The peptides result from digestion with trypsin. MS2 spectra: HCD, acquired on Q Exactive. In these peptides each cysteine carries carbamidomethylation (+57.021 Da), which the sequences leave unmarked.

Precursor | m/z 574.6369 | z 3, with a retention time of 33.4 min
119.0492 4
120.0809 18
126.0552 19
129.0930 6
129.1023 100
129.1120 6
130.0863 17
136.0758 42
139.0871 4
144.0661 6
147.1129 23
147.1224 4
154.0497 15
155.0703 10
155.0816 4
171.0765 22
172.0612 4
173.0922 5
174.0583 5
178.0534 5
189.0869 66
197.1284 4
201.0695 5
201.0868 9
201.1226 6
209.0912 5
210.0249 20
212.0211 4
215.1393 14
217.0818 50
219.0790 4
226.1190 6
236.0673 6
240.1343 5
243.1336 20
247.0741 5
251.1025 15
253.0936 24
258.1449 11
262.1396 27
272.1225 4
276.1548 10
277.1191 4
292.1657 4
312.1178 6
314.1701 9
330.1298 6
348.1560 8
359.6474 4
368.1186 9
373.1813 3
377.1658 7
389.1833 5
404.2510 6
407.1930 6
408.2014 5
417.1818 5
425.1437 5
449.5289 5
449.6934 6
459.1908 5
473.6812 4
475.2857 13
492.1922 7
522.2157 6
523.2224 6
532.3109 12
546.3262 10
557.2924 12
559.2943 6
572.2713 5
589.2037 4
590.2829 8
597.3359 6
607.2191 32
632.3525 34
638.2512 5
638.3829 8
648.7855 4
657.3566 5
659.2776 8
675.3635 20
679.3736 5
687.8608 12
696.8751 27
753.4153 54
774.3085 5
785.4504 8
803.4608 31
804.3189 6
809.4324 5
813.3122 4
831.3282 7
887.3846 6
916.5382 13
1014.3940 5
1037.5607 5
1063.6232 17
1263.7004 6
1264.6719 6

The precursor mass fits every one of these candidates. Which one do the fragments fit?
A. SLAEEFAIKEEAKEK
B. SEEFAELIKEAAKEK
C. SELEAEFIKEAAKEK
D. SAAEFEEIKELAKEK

C, i.e. SELEAEFIKEAAKEK.

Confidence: very strong
Ion assignments: 129.1023 -> y1-H2O; 189.0869 -> a2; 753.4153 -> y13 2+; 217.0818 -> b2; 632.3525 -> y11 2+; 803.4608 -> y7; 696.8751 -> y12 2+; 147.1129 -> y1; 243.1336 -> internal-EL; 675.3635 -> y6; 120.0809 -> Imm-F; 1063.6232 -> y9; 130.0863 -> y1-NH3; 215.1393 -> internal-EL-CO; 916.5382 -> y8; 475.2857 -> y4; 532.3109 -> y9 2+; 687.8608 -> y12-H2O 2+; 258.1449 -> y2-H2O; 276.1548 -> y2; 546.3262 -> y5; 201.0868 -> internal-EA; 314.1701 -> internal-LEA; 348.1560 -> internal-AEF; 659.2776 -> b6; 785.4504 -> y7-H2O; 404.2510 -> y3; 330.1298 -> internal-EAE; 312.1178 -> internal-EAE-H2O; 1263.7004 -> y11; 657.3566 -> y6-H2O; 173.0922 -> internal-EA-CO; 809.4324 -> y14-NH3 2+; 272.1225 -> internal-EAA; 277.1191 -> internal-EF